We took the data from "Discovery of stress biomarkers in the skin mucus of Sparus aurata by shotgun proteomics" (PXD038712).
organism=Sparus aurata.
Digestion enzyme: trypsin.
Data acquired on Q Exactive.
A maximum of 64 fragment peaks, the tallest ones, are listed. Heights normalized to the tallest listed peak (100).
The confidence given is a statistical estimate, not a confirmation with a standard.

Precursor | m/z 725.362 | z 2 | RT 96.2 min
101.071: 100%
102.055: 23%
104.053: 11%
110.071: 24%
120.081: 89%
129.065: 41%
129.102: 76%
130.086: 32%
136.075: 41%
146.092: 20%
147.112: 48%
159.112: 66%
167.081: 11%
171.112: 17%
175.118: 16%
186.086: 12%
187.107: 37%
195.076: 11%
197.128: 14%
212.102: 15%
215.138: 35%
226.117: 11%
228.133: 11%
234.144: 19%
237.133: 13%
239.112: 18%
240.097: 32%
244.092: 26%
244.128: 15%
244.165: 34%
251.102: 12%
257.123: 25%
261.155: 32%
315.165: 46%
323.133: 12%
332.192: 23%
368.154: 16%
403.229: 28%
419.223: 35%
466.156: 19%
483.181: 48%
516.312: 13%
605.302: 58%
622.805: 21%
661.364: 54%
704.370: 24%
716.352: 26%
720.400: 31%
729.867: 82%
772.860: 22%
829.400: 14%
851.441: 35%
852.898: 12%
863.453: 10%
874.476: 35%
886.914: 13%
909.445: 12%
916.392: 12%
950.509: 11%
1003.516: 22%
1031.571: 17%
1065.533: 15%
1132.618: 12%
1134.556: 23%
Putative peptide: QQQDVMGFLAANK (0.99)
Modified residues: none
Share of listed intensity explained: 44%
Bonds covered: 10 of 12
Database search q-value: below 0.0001
Source protein: SH3 domain-binding glutamic acid-rich-like protein (SH3BGRL, A0A671X127)
Species: Sparus aurata
What each peak is:
| m/z | ion |
|---|---|
| 101.07 | a1 |
| 104.05 | immonium M |
| 120.08 | immonium F |
| 129.10 | y1-H2O |
| 130.09 | y1-NH3 |
| 147.11 | y1 |
| 239.11 | b2-H2O |
| 240.10 | b2-NH3 |
| 244.13 | y2-NH3 |
| 257.12 | b2 |
| 261.16 | y2 |
| 315.17 | y3-NH3 |
| 332.19 | y3 |
| 368.15 | b3-NH3 |
| 403.23 | y4 |
| 483.18 | b4-NH3 |
| 516.31 | y5 |
| 716.35 | prec-H2O^2 |
| 720.40 | y7 |
| 851.44 | y8 |
| 916.39 | b8-H2O |
| 950.51 | y9 |
| 1065.53 | y10 |